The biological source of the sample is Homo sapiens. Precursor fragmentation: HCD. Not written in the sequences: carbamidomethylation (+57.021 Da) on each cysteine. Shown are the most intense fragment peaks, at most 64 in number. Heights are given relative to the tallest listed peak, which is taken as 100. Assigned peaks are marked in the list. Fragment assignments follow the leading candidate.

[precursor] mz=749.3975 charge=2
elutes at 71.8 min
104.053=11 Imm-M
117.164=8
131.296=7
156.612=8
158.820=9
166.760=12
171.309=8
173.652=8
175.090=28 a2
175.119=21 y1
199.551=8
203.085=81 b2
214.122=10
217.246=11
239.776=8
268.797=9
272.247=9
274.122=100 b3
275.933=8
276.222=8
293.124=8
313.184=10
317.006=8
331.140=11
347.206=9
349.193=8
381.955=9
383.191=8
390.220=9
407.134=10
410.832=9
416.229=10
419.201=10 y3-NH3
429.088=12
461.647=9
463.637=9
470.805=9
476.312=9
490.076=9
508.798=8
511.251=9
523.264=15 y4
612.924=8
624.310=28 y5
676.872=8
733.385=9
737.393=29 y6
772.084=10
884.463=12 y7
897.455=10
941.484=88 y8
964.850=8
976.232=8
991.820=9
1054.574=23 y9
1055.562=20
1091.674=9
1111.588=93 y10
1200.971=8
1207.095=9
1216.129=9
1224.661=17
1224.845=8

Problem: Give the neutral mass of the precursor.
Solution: Taking the proton mass 1.00728 off the m/z and then multiplying by 2 gives 1496.780 Da.

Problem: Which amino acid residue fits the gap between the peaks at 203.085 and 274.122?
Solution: The gap amounts to 71.037; the matching residue is alanine (A) at residue mass 71.037.

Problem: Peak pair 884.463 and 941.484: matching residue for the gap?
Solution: The distance between the peaks is 57.021, which fits the residue mass of glycine (G), 57.021.

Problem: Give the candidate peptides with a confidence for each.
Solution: MAALGLGFLTSNFR (secure)

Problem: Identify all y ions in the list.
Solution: y1, y4, y5, y6, y7, y8, y9 and y10.

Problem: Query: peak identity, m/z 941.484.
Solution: The peak at m/z 941.484 is y8: the last 8 residues (GFLTSNFR), charge 1+.